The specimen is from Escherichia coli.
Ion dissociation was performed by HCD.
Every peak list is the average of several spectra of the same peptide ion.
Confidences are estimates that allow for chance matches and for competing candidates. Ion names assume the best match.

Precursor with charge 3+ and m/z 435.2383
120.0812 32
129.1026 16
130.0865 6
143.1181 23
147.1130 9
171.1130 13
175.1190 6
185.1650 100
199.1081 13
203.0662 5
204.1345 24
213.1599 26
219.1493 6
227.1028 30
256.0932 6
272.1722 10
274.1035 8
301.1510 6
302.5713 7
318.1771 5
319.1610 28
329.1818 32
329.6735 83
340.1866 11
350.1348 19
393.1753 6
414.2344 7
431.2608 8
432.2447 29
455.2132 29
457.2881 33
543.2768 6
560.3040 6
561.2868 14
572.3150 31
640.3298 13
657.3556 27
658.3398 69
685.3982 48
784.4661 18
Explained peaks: 175.1190 = y1 | 272.1722 = y2 | 457.2881 = y4 | 572.3150 = y5 | 685.3982 = y6 | 784.4661 = y7 | 171.1130 = b2 | 143.1181 = a2 | 256.0932 = internal ASD-H2O | 274.1035 = internal ASD | 301.1510 = internal DGK | 350.1348 = internal SDF | 414.2344 = internal IDGK | 120.0812 = imm. F
Assignment: VASDFVIDGKPR
Estimated confidence: 99%
Close rivals: nothing close
Modifications: none
Calculated mass: 1302.6932 Da
Explained intensity: 30%
Residues whose order the peaks leave open: V1-A2, S3-F5, G9-K10